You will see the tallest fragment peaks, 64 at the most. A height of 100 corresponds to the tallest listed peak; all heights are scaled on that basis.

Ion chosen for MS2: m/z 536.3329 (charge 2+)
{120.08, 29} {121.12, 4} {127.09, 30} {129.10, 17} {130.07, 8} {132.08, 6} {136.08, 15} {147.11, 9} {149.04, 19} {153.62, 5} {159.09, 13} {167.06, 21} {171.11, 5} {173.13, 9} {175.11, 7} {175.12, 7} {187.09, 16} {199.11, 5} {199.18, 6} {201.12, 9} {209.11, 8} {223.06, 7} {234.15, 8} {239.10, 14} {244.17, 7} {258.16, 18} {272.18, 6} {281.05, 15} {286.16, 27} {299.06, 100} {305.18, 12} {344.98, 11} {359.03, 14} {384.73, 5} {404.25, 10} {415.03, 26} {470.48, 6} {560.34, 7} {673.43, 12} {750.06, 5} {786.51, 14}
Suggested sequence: VWLIGVVASK - very high
Mods: none; Monoisotopic mass: 1070.6488 Da; Precursor mass error: +2.3 ppm; Cleavages seen: 7 of 9
Marked peaks:
{120.08, 29}[none] {121.12, 4}[none] {127.09, 30}[none] {129.10, 17}[y1-H2O] {130.07, 8}[none] {132.08, 6}[none] {136.08, 15}[none] {147.11, 9}[y1] {149.04, 19}[none] {153.62, 5}[none] {159.09, 13}[imm(W)] {167.06, 21}[none] {171.11, 5}[none] {173.13, 9}[none] {175.11, 7}[none] {175.12, 7}[none] {187.09, 16}[none] {199.11, 5}[none] {199.18, 6}[none] {201.12, 9}[none] {209.11, 8}[none] {223.06, 7}[none] {234.15, 8}[y2] {239.10, 14}[none] {244.17, 7}[none] {258.16, 18}[a2] {272.18, 6}[none] {281.05, 15}[none] {286.16, 27}[b2] {299.06, 100}[none] {305.18, 12}[y3] {344.98, 11}[none] {359.03, 14}[none] {384.73, 5}[none] {404.25, 10}[y4] {415.03, 26}[none] {470.48, 6}[none] {560.34, 7}[y6] {673.43, 12}[y7] {750.06, 5}[none] {786.51, 14}[y8]

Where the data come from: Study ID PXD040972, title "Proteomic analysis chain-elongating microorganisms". Sample details: organism: Clostridium kluyveri-dominated enrichment culture; material: cell pellet; medium: mineral medium. The enzyme used for digestion was trypsin. Fragment spectra were generated by HCD and measured on Q Exactive.